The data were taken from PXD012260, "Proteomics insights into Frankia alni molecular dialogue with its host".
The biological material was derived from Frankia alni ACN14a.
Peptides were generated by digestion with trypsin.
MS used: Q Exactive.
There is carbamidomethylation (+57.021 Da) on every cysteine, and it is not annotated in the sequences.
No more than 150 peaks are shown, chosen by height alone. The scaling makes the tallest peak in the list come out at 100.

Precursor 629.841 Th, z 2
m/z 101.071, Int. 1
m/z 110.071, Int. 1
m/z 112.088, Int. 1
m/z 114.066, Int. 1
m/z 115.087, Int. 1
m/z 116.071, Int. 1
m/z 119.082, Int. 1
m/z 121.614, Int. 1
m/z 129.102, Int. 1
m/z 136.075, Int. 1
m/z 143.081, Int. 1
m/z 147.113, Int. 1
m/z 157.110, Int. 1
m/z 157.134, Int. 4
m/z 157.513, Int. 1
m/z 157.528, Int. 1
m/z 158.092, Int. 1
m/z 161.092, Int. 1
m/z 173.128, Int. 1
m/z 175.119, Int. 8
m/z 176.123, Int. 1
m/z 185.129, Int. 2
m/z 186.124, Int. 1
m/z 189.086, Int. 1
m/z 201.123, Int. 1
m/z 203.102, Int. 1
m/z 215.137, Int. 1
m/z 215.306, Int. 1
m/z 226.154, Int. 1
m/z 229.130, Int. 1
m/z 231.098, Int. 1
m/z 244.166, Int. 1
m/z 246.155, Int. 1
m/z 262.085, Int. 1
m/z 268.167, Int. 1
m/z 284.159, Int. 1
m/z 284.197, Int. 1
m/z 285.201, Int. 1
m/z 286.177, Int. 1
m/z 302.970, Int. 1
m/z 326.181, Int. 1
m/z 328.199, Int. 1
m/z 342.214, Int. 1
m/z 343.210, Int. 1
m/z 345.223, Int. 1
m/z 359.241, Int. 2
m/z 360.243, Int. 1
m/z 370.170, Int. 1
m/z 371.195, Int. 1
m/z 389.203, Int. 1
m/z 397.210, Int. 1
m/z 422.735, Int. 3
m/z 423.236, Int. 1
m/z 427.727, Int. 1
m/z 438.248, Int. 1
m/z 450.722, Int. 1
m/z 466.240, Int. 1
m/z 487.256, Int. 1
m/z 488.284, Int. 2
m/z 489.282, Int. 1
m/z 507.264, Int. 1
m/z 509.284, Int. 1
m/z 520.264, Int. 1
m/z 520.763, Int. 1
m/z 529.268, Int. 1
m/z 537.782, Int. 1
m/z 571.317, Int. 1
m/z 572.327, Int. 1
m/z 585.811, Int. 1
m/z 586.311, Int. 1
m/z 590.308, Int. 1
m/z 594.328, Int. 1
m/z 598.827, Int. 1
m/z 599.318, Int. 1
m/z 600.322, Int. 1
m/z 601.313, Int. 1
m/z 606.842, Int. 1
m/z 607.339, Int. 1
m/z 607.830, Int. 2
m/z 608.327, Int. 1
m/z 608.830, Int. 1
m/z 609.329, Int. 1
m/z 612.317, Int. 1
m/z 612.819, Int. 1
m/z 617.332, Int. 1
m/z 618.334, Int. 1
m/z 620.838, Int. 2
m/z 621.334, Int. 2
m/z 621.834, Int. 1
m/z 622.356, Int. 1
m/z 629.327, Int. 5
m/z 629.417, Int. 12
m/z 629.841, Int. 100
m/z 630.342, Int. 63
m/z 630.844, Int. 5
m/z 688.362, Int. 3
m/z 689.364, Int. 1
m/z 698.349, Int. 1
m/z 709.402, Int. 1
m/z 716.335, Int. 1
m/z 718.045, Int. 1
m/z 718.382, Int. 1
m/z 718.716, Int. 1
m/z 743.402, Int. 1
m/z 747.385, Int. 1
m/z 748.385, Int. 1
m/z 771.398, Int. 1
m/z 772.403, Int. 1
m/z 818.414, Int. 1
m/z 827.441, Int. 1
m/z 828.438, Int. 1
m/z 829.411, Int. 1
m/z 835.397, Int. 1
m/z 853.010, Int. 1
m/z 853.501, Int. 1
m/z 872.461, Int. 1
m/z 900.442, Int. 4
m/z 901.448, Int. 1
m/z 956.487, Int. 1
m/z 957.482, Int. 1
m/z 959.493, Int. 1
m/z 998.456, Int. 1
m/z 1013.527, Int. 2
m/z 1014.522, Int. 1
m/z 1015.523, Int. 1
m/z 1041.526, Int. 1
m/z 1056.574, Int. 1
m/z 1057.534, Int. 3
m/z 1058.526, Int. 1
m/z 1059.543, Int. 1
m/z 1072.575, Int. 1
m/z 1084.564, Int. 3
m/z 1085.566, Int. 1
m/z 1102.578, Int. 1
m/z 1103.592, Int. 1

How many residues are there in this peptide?
Residues: 11.

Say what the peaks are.
175.119 -> y1 | 246.155 -> y2 | 359.241 -> y3 | 488.284 -> y4 | 617.332 -> y5 | 688.362 -> y6 | 422.735 -> y7^2 | 487.256 -> y8^2 | 537.782 -> y9^2 | 594.328 -> y10^2 | 185.129 -> b2 | 286.177 -> b3 | 571.317 -> b5 | 771.398 -> b7 | 900.442 -> b8 | 450.722 -> b8^2 | 1013.527 -> b9 | 507.264 -> b9^2 | 1084.564 -> b10 | 157.110 -> y1-H2O | 158.092 -> y1-NH3 | 229.130 -> y2-NH3 | 342.214 -> y3-NH3 | 599.318 -> y5-H2O | 827.441 -> y7-NH3 | 956.487 -> y8-NH3 | 1057.534 -> y9-NH3 | 529.268 -> y9-NH3^2 | 585.811 -> y10-NH3^2 | 268.167 -> b3-H2O | 397.210 -> b4-H2O | 157.134 -> a2 | 743.402 -> a7 | 1056.574 -> a10 | 620.838 -> p-H2O^2 | 621.334 -> p-NH3^2 | 629.841 -> p^2 | 203.102 -> internal-TE-CO | 215.137 -> internal-LT | 231.098 -> internal-TE | 112.088 -> immonium R-NH3 | 176.123 -> y1+i | 360.243 -> y3+i | 423.236 -> y7^2+i | 586.311 -> y10-NH3^2+i | 618.334 -> y5+i | 621.834 -> p-NH3^2+i | 630.342 -> p^2+i | 630.844 -> p^2+2i | 689.364 -> y6+i | 772.403 -> b7+i | 828.438 -> y7-NH3+i | 901.448 -> b8+i | 957.482 -> y8-NH3+i | 1014.522 -> b9+i | 1015.523 -> b9+2i | 1085.566 -> b10+i

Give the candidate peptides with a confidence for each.
#1 ALTERAEELAR - confident
Likely co-fragmented peptide: STLSYSIAGHPK, charge 2, m/z 630.83; its peaks: 147.113 -> y1 | 189.086 -> b2 | 244.166 -> y2 | 389.203 -> b4 | 438.248 -> y4 | 509.284 -> y5 | 709.402 -> y7 | 872.461 -> y8 | 959.493 -> y9 | 1072.575 -> y10